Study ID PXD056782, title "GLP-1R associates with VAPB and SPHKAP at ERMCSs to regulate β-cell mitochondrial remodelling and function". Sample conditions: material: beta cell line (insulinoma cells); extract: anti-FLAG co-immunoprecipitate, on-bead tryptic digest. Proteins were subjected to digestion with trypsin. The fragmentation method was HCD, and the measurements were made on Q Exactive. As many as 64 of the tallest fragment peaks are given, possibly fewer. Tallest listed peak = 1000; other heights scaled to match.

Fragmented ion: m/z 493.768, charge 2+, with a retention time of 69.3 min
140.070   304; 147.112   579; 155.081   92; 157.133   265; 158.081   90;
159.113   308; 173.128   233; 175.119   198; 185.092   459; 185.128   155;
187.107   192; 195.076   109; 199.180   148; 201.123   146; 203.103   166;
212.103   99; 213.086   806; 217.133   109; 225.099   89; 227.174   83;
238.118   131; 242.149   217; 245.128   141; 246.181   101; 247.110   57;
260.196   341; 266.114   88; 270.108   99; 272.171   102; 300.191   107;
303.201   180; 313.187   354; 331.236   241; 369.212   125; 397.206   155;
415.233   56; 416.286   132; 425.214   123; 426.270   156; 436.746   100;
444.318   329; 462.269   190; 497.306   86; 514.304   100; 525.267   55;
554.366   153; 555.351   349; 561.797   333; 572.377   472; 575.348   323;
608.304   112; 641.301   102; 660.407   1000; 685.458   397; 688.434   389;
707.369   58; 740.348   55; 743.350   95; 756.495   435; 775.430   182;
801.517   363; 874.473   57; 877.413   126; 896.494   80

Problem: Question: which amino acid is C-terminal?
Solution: K, that is, lysine.

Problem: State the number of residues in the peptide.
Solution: It contains 10 residues.

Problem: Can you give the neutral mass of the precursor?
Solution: (m/z − 1.00728) × 2 = 985.521 Da.

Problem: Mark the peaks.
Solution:
147.11,y(1) +K
246.18,y(2) +V
303.20,y(3) +G
416.29,y(4) +L
660.41,y(6) +PF
775.43,y(7) +D
436.75,y(8)++ +P
212.10,b(3) +GGP

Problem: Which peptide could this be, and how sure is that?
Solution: GGPDPFLGVK (confidence 0.99)
Probable second peptide in the scan: SVILISTVR (2+), giving y(1) 175.12, b(2) 187.11, b(3) 300.19, y(4) 462.27, y(5) 575.35, y(6) 688.43, y(7) 801.52